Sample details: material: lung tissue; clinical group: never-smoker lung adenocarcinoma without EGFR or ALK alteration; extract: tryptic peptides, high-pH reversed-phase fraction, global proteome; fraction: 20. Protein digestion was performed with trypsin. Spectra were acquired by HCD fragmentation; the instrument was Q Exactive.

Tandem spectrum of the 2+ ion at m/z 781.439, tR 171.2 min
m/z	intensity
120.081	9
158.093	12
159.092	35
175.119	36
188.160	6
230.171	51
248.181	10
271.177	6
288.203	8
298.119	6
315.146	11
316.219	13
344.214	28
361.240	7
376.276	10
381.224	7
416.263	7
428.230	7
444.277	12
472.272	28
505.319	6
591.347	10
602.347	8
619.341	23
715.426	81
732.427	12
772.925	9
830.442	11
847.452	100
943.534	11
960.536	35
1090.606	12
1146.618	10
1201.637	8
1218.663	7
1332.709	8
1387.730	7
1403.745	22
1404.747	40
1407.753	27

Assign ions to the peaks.
mz,ion
120.081,immonium F
158.093,y1-17
159.092,immonium W
175.119,y1
230.171,cleaved tag
271.177,y2-17
288.203,y2
315.146,WQ internal
316.219,a1
344.214,b1
416.263,y3
428.230,IWQ internal
444.277,a2
472.272,b2
591.347,a3
602.347,y4
619.341,b3
715.426,y5
732.427,b4
772.925,parent-17^2+
847.452,b5
943.534,y7
960.536,b6
1090.606,y8
1146.618,b7
1201.637,y9-17
1218.663,y9

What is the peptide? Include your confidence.
  [+229.1629]-NQFLDIWQLR | 0.99

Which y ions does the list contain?
y1, y2, y3, y4, y5, y7, y8 and y9.

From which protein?
E3 ubiquitin-protein ligase RNF213 (RNF213, Q63HN8), residues 1114 to 1123.

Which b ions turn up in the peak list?
b1, b2, b3, b4, b5, b6 and b7.

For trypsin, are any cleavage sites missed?
Count: 0.